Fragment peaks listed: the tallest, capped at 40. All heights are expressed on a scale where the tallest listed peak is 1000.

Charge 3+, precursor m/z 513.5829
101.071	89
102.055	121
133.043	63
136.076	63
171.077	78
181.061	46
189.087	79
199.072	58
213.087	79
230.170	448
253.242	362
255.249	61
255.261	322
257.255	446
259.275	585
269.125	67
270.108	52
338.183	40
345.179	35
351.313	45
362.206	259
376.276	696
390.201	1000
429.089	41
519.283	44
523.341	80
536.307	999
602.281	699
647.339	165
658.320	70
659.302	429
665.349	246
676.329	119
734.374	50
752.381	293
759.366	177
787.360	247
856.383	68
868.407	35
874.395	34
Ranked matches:
#1 (+229.16)-C(+57.02)PDGQSEC(+57.02)K(+229.16) | 0.99
Elemental formula: C56[13C]8H105N15[15N]2O22S2 | Theoretical neutral mass: 1537.7271 Da | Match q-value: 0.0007 | Residues whose order the peaks leave open: P2-D3
Fragment ions:
- y1, 376.276
- y2, 536.307
- y3, 665.349
- y4, 752.381
- b1, 390.201
- b3, 602.281
- b4, 659.302
- b5, 787.360
- b6, 874.395
- y2-NH3, 519.283
- y3-H2O, 647.339
- y4-H2O, 734.374
- b6-H2O, 856.383
- a1, 362.206
- a5, 759.366
- PD internal, 213.087
- PDG internal, 270.108
- Q immonium, 101.071
- E immonium, 102.055
- C(cam) immonium, 133.043
- intact tag, 230.170

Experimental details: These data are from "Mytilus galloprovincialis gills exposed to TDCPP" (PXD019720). Sample source (organism): Mytilus galloprovincialis. Experimental condition: run type: fraction series; material: gills; mixed conditions: control, solvent control (acetone) and TDCPP 10 µg/L at 7 and 28 days; extract: high pH reversed-phase peptide fraction; fraction: fraction 1. Proteins were digested with trypsin. Spectrometer: LTQ Orbitrap Elite.